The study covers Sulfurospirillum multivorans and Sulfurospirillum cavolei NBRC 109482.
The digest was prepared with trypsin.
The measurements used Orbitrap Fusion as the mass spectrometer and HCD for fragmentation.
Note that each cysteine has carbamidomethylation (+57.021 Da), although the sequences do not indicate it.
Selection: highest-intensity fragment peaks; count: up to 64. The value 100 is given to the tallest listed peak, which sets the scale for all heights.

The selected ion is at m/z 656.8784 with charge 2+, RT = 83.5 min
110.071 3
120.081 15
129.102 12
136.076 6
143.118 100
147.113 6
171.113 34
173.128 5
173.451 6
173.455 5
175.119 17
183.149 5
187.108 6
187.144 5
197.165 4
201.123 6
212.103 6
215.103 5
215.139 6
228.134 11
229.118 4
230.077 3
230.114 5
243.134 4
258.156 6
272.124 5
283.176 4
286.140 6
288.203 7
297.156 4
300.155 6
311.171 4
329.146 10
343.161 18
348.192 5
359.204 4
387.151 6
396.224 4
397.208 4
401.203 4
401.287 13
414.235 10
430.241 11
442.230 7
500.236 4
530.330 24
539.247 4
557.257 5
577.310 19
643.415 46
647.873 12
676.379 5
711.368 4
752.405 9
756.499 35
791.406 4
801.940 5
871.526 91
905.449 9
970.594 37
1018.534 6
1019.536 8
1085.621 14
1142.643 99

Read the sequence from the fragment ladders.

The precursor at m/z 656.8784, charge 2+, has a neutral mass of 1311.742 Da.

Stepping through the y ions from the C-terminus, beginning from water plus a proton (19.018):
y1 175.119: +156.101 = R
y2 288.203: +113.084 = L/I
y3 401.287: +113.084 = L/I
y4 530.330: +129.043 = E
y5 643.415: +113.085 = L/I
y6 756.499: +113.084 = L/I
y7 871.526: +115.027 = D
y8 970.594: +99.068 = V
y9 1085.621: +115.027 = D
y10 1142.643: +57.022 = G
Subtracting the last y ion from MH+: 170.11 = tentatively A + V, or G + L/I, order unknown

b ions, from the N-terminus, starting at a proton (1.007):
b2 171.113: +170.106 = tentatively A + V, or G + L/I, order unknown
b3 228.134: +57.021 = G
b4 343.161: +115.027 = D
b5 442.230: +99.069 = V
b6 557.257: +115.027 = D

The steps fix (170.106 Da)GDVDLLELLR, where a mass stands for residues that they leave open. Each L may be isoleucine.

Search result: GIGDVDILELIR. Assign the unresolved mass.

GI weighs 170.106, for the gap of 170.106.
Total: 1311.740 Da calculated, 1311.742 Da from the precursor.

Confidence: very high
Fragment annotation: {"a2": 143.118, "b2": 171.113, "y1": 175.119, "internal-DV-CO": 187.108, "internal-DI-CO": 201.123, "internal-DV": 215.103, "internal-LE-CO": 215.139, "b3": 228.134, "internal-DI": 229.118, "internal-LE": 243.134, "internal-GDV": 272.124, "internal-IGD": 286.140, "y2": 288.203, "b4": 343.161, "internal-GDVD": 387.151, "y3": 401.287, "a5": 414.235, "b5": 442.230, "y4": 530.330, "b6-H2O": 539.247, "b6": 557.257, "y5": 643.415, "p-H2O++": 647.873, "y6": 756.499, "y7": 871.526, "y8": 970.594, "y9": 1085.621, "y10": 1142.643}